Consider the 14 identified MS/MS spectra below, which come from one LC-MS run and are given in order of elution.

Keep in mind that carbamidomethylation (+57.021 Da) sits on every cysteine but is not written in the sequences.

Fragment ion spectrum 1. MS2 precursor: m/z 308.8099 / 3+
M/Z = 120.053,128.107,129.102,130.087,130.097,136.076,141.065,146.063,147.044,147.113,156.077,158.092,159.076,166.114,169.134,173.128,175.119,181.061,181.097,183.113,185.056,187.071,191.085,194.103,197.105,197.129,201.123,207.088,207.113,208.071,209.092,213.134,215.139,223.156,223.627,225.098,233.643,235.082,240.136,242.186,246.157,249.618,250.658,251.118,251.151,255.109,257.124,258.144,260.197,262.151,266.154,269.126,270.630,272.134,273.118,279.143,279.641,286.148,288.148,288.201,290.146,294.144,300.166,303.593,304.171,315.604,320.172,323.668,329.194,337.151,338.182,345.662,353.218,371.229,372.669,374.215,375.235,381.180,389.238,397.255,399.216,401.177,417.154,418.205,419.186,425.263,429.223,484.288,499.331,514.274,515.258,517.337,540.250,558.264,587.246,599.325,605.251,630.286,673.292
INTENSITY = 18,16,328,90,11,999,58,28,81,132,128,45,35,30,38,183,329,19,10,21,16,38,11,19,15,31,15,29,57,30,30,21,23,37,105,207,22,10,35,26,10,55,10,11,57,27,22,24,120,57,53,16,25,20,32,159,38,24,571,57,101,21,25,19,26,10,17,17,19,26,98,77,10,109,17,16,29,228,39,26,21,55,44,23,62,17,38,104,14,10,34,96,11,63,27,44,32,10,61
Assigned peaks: immonium Y (136.076), y1-NH3 (158.092), AD-CO internal (159.076), y1 (175.119), AD internal (187.071), a2 (207.113), y3 2+ (223.627), y2-H2O (272.134), y2-NH3 (273.118), y4-H2O 2+ (279.143), y4 2+ (288.148), y2 (290.146), y5-NH3 2+ (337.151), y5 2+ (345.662), y6-NH3 2+ (372.669), y6 2+ (381.180), DER internal (401.177), y3-NH3 (429.223), y4-NH3 (558.264), y5-NH3 (673.292)
Proposed peptide: YADERDR [0.99]
Elemental formula: C37H57N13O15 | Share of listed intensity explained: 47% | Organism: Mus musculus | Stretches of unproven order: none

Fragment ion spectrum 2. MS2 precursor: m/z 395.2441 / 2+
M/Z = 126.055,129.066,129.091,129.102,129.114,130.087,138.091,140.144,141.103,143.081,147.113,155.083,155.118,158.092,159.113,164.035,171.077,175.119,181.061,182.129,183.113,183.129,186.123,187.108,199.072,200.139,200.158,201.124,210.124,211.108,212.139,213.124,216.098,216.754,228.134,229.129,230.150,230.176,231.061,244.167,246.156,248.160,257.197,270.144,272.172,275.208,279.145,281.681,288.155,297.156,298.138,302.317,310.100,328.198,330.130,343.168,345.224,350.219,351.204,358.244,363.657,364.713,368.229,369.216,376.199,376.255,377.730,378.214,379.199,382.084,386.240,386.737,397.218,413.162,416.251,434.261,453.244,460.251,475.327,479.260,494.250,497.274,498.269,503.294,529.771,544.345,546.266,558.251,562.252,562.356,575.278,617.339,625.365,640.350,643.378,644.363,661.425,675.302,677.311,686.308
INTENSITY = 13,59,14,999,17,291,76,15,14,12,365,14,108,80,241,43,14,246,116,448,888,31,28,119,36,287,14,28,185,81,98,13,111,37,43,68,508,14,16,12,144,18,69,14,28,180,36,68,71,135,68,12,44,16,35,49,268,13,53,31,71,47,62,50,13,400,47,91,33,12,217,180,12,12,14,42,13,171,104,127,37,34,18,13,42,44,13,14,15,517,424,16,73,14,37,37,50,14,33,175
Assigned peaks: y1-H2O (129.102), y1-NH3 (130.087), y1 (147.113), a2 (200.139), b2-H2O (210.124), b2-NH3 (211.108), b2 (228.134), y2-H2O (257.197), SVT-H2O internal (270.144), y2 (275.208), y5 2+ (281.681), SVT internal (288.155), b3-H2O (297.156), b3-NH3 (298.138), y3-H2O (358.244), y3 (376.255), prec-H2O 2+ (386.240), SVTK internal (416.251), y4 (475.327), b5-H2O (497.274), y5-H2O (544.345), y5 (562.356), b6-H2O (625.365), b6 (643.378), y6 (661.425)
Proposed peptide: QVSVTKK [0.99]
Elemental formula: C34H64N10O11 | Share of listed intensity explained: 42% | Organism: Mus musculus | Stretches of unproven order: none

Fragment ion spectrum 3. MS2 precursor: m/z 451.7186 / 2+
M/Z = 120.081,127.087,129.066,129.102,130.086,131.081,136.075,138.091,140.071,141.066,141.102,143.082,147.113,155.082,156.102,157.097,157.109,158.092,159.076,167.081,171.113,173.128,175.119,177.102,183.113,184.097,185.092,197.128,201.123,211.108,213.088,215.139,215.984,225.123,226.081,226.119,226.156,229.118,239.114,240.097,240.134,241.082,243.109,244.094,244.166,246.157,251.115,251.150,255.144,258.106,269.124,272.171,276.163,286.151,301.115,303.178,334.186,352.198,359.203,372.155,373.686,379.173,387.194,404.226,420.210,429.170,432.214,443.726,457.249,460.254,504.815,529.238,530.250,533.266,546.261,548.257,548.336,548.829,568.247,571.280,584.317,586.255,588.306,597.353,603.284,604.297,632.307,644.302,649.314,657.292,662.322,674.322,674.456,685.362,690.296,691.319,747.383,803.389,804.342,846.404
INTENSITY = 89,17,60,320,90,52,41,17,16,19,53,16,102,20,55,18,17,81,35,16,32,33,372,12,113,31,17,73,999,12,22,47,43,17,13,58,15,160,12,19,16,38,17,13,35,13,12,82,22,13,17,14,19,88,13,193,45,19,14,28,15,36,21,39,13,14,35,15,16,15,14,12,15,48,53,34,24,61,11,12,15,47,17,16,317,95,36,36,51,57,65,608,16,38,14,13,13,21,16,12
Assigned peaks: AG internal (129.066), y1-H2O (157.109), y1-NH3 (158.092), y1 (175.119), a2 (201.123), b2-H2O (211.108), NE-H2O internal (226.081), b2 (229.118), AGN internal (243.109), NE internal (244.094), y2-NH3 (286.151), GNE internal (301.115), y2 (303.178), GNEQ internal (429.170), y4-NH3 (529.238), y4 (546.261), y5-NH3 (586.255), y5 (603.284), y6-NH3 (657.292), y6 (674.322)
Proposed peptide: DLAGNEQR [0.99]
Elemental formula: C35H59N13O15 | Share of listed intensity explained: 53% | Organism: Mus musculus | Stretches of unproven order: D1-L2, N5-E6

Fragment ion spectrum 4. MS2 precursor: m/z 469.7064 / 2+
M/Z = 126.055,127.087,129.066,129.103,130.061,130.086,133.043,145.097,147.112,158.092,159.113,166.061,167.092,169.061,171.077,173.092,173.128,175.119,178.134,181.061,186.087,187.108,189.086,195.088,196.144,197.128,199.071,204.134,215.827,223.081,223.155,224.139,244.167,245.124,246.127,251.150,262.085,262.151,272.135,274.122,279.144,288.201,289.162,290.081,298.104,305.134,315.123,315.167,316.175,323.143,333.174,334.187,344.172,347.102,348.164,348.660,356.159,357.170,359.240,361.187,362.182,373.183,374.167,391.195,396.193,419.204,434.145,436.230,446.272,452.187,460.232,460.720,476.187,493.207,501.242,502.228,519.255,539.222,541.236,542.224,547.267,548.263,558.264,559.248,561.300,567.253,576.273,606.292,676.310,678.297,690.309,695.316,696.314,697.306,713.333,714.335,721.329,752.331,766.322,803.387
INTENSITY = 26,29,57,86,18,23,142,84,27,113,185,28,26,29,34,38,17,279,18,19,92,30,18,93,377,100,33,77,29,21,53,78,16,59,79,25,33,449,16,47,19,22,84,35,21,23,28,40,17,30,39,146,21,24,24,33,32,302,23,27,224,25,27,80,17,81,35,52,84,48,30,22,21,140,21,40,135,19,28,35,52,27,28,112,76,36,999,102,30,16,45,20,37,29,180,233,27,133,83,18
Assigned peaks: y1-H2O (129.103), y1-NH3 (130.086), immonium C(cam) (133.043), a2 (145.097), y1 (147.112), b2 (173.092), y2-NH3 (187.108), y2 (204.134), y3-H2O (315.167), y3 (333.174), y4 (493.207), y5 (606.292), y6 (766.322)
Proposed peptide: ATCLCEGK [0.90]
Elemental formula: C36H63N11O14S2 | Share of listed intensity explained: 12% | Organism: Mus musculus | Stretches of unproven order: A1-T2

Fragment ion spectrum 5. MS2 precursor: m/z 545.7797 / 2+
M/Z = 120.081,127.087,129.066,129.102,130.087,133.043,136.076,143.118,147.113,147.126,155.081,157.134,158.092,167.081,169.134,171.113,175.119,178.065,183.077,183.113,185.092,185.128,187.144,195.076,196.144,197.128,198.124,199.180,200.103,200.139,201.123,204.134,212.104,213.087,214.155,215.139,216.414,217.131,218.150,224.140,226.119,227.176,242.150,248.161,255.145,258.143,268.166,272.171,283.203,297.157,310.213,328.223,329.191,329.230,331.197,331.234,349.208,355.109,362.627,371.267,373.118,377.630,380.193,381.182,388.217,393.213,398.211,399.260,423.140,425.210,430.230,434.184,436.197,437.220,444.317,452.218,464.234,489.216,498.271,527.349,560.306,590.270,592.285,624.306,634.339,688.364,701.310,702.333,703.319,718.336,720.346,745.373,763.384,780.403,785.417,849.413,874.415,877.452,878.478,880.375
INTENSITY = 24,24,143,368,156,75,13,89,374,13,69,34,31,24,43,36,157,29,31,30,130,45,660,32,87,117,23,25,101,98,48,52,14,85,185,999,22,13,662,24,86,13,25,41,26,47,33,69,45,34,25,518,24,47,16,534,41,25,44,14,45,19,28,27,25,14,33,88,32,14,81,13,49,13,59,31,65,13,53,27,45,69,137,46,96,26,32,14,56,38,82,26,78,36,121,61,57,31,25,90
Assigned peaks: y1-H2O (129.102), y1-NH3 (130.087), y1 (147.113), a2 (214.155), b2-H2O (224.140), b2 (242.150), y3 (381.182), y4-CH4SO (388.217), y8-CH4SO 2+ (393.213), y8 2+ (425.210), y4 (452.218), y6-CH4SO (560.306), y6 (624.306), y7-CH4SO (688.364), y8-CH4SO (785.417), y8 (849.413)
Proposed peptide: QIPQATASM(+15.99)K [0.90]
Elemental formula: C45H79N13O16S | Share of listed intensity explained: 18% | Stretches of unproven order: Q1-I2, P3-Q4, A5-T6, S8-M9
Looks chimeric with: DPCQGVTCR, 2+, precursor 546.73. Ions: y1 (175.119), b2 (213.087), b3 (373.118), y3 (436.197), y5 (592.285), y6 (720.346), y7 (880.375)

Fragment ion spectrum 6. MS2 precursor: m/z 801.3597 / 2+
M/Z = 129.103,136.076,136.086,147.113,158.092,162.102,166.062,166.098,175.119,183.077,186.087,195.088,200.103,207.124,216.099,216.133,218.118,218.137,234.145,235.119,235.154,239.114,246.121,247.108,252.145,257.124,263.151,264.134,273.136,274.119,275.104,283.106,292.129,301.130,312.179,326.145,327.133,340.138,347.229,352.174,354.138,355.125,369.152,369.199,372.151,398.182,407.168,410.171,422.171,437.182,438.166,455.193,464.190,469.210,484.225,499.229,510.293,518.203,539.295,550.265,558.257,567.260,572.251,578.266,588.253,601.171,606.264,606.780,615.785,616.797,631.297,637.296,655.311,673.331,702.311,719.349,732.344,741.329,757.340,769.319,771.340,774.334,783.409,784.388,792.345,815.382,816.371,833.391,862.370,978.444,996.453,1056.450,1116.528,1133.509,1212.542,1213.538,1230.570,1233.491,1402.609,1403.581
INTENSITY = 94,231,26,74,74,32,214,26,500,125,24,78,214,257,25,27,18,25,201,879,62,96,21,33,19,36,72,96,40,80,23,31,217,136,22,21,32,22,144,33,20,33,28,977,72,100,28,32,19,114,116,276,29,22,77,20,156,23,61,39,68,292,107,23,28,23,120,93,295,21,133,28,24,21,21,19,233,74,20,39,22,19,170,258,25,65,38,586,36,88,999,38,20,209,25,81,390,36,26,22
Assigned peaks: immonium Y (136.076), y1-NH3 (158.092), y1 (175.119), b2-NH3 (183.077), QG internal (186.087), GH internal (195.088), b2 (200.103), PH-CO internal (207.124), PH internal (235.119), b3-H2O (239.114), b3 (257.124), HY-CO internal (273.136), HY internal (301.130), y2 (312.179), y3-NH3 (352.174), b4-H2O (354.138), b4-NH3 (355.125), y3 (369.199), b4 (372.151), PHY internal (398.182), GDPH internal (407.168), y4 (484.225), PHYT internal (499.229), y9-H2O 2+ (558.257), y9 2+ (567.260), a6 (578.266), b6-H2O (588.253), b6 (606.264), y10-H2O 2+ (606.780), y10 2+ (615.785), y5 (631.297), y6 (732.344), y7-H2O (815.382), y7-NH3 (816.371), y7 (833.391), y8-H2O (978.444), y8 (996.453), y9 (1133.509), y10-NH3 (1213.538), y10 (1230.570), y12 (1402.609)
Proposed peptide: AQGDPHYTTFDGHR [0.99]
Elemental formula: C69H96N22O23 | Share of listed intensity explained: 68% | Organism: Mus musculus | Stretches of unproven order: A1-Q2

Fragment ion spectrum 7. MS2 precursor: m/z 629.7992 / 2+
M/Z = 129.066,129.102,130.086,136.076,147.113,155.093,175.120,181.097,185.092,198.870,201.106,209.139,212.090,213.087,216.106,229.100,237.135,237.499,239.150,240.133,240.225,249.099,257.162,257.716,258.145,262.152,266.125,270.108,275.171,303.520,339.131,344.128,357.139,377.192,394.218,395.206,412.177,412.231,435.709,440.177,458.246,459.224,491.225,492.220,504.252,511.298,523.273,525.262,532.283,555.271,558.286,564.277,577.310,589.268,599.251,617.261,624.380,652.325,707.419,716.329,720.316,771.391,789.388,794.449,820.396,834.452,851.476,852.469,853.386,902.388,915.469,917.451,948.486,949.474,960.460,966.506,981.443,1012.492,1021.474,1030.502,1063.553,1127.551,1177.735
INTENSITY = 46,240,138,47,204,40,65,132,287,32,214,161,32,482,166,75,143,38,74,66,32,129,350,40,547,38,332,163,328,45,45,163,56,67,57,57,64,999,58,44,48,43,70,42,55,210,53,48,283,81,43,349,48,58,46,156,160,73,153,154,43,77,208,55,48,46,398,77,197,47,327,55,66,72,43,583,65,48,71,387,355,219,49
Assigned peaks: y1-H2O (129.102), y1-NH3 (130.086), y1 (147.113), a2 (201.106), b2 (229.100), y2-H2O (257.162), y2-NH3 (258.145), PDG internal (270.108), y2 (275.171), b3 (344.128), PDGS internal (357.139), y3-H2O (394.218), y3-NH3 (395.206), y3 (412.231), y8 2+ (458.246), y4 (511.298), y10-CH4SO 2+ (532.283), y10-H2O 2+ (555.271), y10 2+ (564.277), PDGSM(+15.99)L internal (617.261), y5 (624.380), y6-CH4SO (707.419), y7-CH4SO (794.449), y8-CH4SO (851.476), y8 (915.469), y9-CH4SO (966.506), y9-H2O (1012.492), y9 (1030.502), y10-CH4SO (1063.553), y10 (1127.551)
Proposed peptide: MPDGSM(+15.99)LVHQK [0.99]
Elemental formula: C52H87N15O17S2 | Share of listed intensity explained: 62% | Stretches of unproven order: G4-M6

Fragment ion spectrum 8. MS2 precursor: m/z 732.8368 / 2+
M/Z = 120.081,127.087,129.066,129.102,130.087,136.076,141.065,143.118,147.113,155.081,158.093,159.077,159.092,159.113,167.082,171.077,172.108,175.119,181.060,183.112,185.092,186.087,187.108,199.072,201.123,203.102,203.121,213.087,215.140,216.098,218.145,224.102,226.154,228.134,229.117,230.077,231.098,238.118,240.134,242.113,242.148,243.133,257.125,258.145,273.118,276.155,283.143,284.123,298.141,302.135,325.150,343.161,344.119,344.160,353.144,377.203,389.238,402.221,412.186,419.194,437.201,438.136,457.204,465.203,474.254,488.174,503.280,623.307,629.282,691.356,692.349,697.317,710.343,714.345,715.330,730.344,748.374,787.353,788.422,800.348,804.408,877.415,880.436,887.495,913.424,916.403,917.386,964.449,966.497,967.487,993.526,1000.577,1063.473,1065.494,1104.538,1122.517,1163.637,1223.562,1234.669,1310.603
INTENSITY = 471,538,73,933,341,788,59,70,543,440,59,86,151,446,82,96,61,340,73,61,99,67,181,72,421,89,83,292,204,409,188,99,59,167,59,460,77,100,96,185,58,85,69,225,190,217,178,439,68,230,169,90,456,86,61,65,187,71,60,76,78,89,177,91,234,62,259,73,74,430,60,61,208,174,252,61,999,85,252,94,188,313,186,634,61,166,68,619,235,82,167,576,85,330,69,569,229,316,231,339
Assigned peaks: immonium F (120.081), a2 (127.087), b2 (155.081), y1-NH3 (158.093), y1 (175.119), GGA internal (186.087), b3-H2O (224.102), b3 (242.113), PGGA internal (283.143), EGP internal (284.123), b4-H2O (325.150), b4 (343.161), y7 (691.356), y8 (748.374), y9 (877.415), y10 (964.449), y11 (1065.494), y12 (1122.517), y13 (1223.562), y14 (1310.603)
Proposed peptide: GPSTGTSEGPGGAFSR [0.99]
Elemental formula: C60H93N19O24 | Share of listed intensity explained: 33% | Organism: Mus musculus | Stretches of unproven order: G1-P2, P10-S15

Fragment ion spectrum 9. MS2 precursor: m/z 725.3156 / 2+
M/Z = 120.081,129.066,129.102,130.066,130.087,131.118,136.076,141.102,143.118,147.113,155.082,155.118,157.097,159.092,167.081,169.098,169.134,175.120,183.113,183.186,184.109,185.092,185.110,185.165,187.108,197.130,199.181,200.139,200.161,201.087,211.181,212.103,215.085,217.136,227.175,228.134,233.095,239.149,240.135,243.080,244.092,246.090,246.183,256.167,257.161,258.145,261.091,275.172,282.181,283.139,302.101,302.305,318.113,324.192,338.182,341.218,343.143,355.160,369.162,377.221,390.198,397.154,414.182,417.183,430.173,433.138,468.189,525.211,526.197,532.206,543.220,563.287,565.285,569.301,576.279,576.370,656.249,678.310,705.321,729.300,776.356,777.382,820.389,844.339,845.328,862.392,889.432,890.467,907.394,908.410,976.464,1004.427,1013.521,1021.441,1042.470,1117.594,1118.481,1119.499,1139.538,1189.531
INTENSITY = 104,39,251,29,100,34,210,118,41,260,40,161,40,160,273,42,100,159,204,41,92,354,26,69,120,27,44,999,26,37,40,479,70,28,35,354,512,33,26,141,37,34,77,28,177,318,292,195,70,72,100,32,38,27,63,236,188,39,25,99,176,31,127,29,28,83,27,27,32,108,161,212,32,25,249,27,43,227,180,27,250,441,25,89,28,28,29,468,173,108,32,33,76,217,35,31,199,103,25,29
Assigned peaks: y1-H2O (129.102), y1-NH3 (130.087), y1 (147.113), immonium W (159.092), a2 (233.095), b2-H2O (243.080), y2-H2O (257.161), y2-NH3 (258.145), b2 (261.091), y2 (275.172), APN internal (283.139), PNM internal (343.143), y3 (390.198), MAPN internal (414.182), WDQ internal (430.173), b5-H2O (525.211), b5-NH3 (526.197), b5 (543.220), y4 (576.279), b6-H2O (656.249), y5 (705.321), PNMAEW internal (729.300), y6 (776.356), y7 (907.394), y8 (1021.441), y10 (1189.531)
Proposed peptide: EMAPNMAEWDQK [0.90]
Elemental formula: C61H92N16O21S2 | Share of listed intensity explained: 36% | Organism: Mus musculus | Stretches of unproven order: E1-M2, A3-P4

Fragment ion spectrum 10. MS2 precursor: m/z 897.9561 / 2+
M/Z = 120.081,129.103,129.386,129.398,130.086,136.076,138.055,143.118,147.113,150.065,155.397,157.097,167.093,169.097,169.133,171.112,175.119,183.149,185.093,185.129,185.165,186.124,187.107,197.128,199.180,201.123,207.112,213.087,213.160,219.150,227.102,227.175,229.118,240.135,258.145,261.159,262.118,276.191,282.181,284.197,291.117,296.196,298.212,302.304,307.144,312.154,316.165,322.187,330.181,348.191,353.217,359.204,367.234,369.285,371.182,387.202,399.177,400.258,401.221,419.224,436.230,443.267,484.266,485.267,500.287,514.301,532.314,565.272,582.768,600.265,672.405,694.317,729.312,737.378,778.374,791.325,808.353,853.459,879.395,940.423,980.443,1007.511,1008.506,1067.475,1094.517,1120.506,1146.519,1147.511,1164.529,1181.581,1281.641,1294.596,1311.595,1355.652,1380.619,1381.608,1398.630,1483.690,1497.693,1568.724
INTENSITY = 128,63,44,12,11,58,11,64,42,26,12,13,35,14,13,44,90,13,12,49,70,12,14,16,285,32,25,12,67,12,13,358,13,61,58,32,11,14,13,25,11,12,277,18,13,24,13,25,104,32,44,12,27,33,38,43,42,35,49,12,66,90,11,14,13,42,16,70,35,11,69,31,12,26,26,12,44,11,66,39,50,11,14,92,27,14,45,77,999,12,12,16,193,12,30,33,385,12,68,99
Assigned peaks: immonium F (120.081), AV-CO internal (143.118), PS-CO internal (157.097), VS-H2O internal (169.097), AV internal (171.112), y1 (175.119), PS internal (185.093), IA internal (185.129), VS internal (187.107), a2 (199.180), b2 (227.175), AVS-H2O internal (240.135), AVS internal (258.145), NF internal (262.118), IAV internal (284.197), b3 (298.212), y2 (322.187), y3 (436.230), y4 (565.272), y10 2+ (582.768), PSTANE internal (600.265), y5 (694.317), y6-NH3 (791.325), y6 (808.353), y7 (879.395), y8 (980.443), y9 (1067.475), y10-H2O (1146.519), y10-NH3 (1147.511), y10 (1164.529), y11 (1311.595), y12-H2O (1380.619), y12-NH3 (1381.608), y12 (1398.630), y13 (1497.693), y14 (1568.724)
Proposed peptide: IIAVSFPSTANEENFR [0.99]
Elemental formula: C80H123N21O26 | Share of listed intensity explained: 69% | Organism: Mus musculus | Stretches of unproven order: none

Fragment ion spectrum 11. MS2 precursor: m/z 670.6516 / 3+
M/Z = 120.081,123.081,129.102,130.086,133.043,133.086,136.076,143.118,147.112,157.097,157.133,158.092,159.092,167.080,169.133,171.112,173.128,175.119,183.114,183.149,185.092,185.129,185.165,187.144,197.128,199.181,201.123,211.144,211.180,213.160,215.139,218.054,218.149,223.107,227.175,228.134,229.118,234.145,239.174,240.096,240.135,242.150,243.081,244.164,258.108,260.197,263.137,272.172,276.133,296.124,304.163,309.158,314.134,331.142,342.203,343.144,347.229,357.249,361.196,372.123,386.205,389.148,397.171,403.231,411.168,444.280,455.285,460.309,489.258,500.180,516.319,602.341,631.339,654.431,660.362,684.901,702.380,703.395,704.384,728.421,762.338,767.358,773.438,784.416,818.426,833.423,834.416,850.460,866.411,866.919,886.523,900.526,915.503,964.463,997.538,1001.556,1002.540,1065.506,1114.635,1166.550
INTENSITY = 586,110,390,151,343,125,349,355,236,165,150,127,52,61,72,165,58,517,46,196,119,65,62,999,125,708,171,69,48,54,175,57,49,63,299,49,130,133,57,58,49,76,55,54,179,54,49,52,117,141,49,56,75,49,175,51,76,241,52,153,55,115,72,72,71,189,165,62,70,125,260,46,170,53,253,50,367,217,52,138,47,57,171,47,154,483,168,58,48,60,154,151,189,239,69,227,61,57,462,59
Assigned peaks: immonium C(cam) (133.043), a2 (143.118), y1-NH3 (158.092), b2 (171.112), y1 (175.119), PSE-H2O internal (296.124), y2 (304.163), PSE internal (314.134), b3 (331.142), IVE internal (342.203), y3-NH3 (386.205), y3 (403.231), y4 (516.319), y5 (631.339), y6 (702.380), y7 (833.423), y8 (964.463), y9 (1065.506), y10 (1166.550)
Proposed peptide: GLCSLPSETTMMADIVER [0.99]
Elemental formula: C82H140N22O30S3 | Share of listed intensity explained: 25% | Organism: Mus musculus | Stretches of unproven order: G1-L2, S4-E8
Looks chimeric with: IILDLISESPIK, 2+, precursor 670.91. Ions: y1 (147.112), b2 (227.175), y2 (260.197), y3 (357.249), y4 (444.280), b4 (455.285), y6 (660.362), y7 (773.438), y8 (886.523), y9 (1001.556), y10 (1114.635)

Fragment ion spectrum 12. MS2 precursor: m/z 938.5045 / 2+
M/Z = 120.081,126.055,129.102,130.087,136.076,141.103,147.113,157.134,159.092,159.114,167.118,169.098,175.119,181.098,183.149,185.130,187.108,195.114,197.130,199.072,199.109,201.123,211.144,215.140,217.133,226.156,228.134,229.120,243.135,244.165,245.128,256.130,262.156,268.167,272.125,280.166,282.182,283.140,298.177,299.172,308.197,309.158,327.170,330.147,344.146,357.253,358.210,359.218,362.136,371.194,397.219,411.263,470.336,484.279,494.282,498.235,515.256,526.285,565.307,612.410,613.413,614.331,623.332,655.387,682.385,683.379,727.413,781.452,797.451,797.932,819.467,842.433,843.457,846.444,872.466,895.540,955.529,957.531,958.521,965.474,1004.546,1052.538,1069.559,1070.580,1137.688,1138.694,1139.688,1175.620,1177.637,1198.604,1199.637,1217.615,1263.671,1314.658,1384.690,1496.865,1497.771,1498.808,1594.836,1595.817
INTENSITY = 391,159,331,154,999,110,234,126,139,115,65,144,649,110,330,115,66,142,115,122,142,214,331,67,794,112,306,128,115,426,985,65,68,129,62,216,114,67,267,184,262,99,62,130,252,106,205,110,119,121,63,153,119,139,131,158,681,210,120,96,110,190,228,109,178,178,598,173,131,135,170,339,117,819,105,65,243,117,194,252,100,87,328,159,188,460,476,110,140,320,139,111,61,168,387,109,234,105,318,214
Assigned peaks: a2 (157.134), immonium W (159.092), b2-H2O (167.118), y1 (175.119), b2 (185.130), VPA internal (268.167), b3 (282.182), LPP internal (308.197), y3-NH3 (330.147), y5-NH3 (498.235), y5 (515.256), y10-H2O 2+ (526.285), y6 (614.331), y7 (727.413), y8 (842.433), y15 2+ (846.444), y9 (955.529), y10-NH3 (1052.538), y10 (1069.559), y11 (1198.604), y12 (1384.690), y13 (1497.771), y14 (1594.836)
Proposed peptide: ALPPLWENLDLVPAGDR [0.99]
Elemental formula: C86H134N22O25 | Share of listed intensity explained: 31% | Organism: Mus musculus | Stretches of unproven order: A1-L2, P13-D16

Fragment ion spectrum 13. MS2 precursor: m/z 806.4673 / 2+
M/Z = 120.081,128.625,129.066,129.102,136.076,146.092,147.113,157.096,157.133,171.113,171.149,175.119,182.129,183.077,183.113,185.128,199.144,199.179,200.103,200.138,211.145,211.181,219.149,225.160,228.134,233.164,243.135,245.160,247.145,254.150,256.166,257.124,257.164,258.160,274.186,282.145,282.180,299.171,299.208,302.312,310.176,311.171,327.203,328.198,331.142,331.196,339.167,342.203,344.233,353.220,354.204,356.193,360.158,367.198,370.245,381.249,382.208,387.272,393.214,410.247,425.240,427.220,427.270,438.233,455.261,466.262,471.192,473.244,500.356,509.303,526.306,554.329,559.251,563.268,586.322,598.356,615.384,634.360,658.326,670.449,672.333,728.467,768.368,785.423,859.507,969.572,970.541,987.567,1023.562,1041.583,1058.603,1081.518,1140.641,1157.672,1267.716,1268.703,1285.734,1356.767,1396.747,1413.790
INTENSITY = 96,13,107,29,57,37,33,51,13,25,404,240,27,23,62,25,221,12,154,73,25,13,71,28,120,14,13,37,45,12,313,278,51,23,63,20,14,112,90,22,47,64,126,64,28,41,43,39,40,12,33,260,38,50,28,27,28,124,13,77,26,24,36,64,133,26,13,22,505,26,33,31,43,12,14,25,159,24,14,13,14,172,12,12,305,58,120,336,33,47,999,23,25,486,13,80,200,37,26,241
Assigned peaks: GA internal (129.066), VG-CO internal (129.102), VG internal (157.096), VA internal (171.113), a2 (171.149), y1 (175.119), b2 (199.144), AQ internal (200.103), QV-CO internal (200.138), QV internal (228.134), b3 (256.166), GAQ internal (257.124), y2-NH3 (257.164), y2 (274.186), AQV internal (299.171), a4 (299.208), b4 (327.203), AQM internal (331.142), IDI internal (342.203), VGAQ internal (356.193), MID internal (360.158), y3-NH3 (370.245), y3 (387.272), a5 (427.270), b5-NH3 (438.233), b5 (455.261), MIDI internal (473.244), y4 (500.356), b6 (554.329), y5-NH3 (598.356), y5 (615.384), y11-H2O 2+ (634.360), y6 (728.467), y7 (859.507), y8-NH3 (970.541), y8 (987.567), y9-NH3 (1041.583), y9 (1058.603), y10-NH3 (1140.641), y10 (1157.672), y11-H2O (1267.716), y11-NH3 (1268.703), y11 (1285.734), y12 (1356.767), y13 (1413.790)
Proposed peptide: VVGAQVAQMIDILVR [0.99]
Elemental formula: C71H126N20O20S | Share of listed intensity explained: 81% | Organism: Mus musculus | Stretches of unproven order: none

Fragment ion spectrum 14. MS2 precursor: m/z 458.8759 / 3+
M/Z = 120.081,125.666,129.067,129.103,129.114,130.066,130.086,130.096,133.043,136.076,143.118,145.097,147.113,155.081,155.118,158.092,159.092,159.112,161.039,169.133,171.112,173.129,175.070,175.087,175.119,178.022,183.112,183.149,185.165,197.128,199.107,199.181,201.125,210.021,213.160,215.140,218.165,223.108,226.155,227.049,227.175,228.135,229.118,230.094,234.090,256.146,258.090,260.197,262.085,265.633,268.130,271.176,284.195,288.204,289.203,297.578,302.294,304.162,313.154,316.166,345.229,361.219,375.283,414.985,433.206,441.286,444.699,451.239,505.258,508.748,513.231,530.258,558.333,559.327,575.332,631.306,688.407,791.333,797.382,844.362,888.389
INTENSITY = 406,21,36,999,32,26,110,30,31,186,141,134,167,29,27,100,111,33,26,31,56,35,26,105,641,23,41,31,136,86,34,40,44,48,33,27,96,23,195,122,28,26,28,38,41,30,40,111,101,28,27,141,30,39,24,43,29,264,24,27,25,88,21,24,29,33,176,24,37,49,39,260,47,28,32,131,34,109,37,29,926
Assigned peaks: immonium R (129.114), immonium C(cam) (133.043), y1-NH3 (158.092), y1 (175.119), a2 (234.090), b2 (262.085), y4 2+ (265.633), y2 (304.162), y3 (433.206), y7 2+ (444.699), y8 2+ (508.748), y4-NH3 (513.231), y4 (530.258), y5 (631.306), y6 (791.333), y7 (888.389)
Proposed peptide: TCPKPCTPEER [0.99]
Elemental formula: C55H91N17O20S2 | Share of listed intensity explained: 38% | Organism: Mus musculus | Stretches of unproven order: T1-C2

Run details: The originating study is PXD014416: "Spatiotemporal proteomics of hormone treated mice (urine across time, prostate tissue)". Sample: Mus musculus. Sample details: material: prostate; treatment: untreated; time: 8 weeks. enzyme=trypsin. How were the spectra acquired? On Q Exactive, using HCD.